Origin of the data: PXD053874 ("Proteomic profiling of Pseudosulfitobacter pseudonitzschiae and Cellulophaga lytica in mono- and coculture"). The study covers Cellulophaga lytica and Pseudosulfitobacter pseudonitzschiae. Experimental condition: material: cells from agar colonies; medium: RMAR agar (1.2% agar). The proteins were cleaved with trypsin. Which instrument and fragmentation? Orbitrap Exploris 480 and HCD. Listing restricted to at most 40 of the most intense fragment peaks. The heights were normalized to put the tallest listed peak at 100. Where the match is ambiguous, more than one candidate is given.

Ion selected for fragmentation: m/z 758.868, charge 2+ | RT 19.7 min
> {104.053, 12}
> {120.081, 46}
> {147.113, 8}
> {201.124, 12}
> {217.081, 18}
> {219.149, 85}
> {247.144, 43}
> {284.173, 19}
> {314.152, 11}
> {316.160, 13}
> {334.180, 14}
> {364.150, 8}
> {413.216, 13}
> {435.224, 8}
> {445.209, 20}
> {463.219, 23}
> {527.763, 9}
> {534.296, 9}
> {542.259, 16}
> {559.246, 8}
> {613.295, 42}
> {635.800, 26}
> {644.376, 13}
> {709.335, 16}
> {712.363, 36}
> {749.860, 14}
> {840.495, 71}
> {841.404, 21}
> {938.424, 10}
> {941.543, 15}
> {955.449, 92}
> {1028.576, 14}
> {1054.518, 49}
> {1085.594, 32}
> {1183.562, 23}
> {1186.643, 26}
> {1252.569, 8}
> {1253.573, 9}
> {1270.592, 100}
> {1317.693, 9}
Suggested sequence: VFSEVNEVAEEHK (near certain)
Formula: C66H101N17O24
Calculated mass: 1515.7205 Da
Explained intensity: 75%
Bond coverage: 12 of 12
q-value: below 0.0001
Protein: UspA domain-containing protein (Celly_2212, F0RFQ8)
Residues: 89-101
Protein's organism: Cellulophaga lytica
Neutral mass: 1515.721 Da
Order taken from the database: none
Annotated peaks: imm. F at 120.081 | y(1) at 147.113 | internal SE at 217.081 | a(2) at 219.149 | b(2) at 247.144 | y(2) at 284.173 | b(3) at 334.180 | internal FSE at 364.150 | y(3) at 413.216 | a(4) at 435.224 | b(4)-H2O at 445.209 | b(4) at 463.219 | y(9) 2+ at 527.763 | y(4) at 542.259 | y(5) at 613.295 | y(11) 2+ at 635.800 | y(12) 2+ at 709.335 | y(6) at 712.363 | prec-H2O 2+ at 749.860 | y(7) at 841.404 | y(8)-NH3 at 938.424 | y(8) at 955.449 | y(9) at 1054.518 | y(10) at 1183.562 | y(11)-NH3 at 1253.573 | y(11) at 1270.592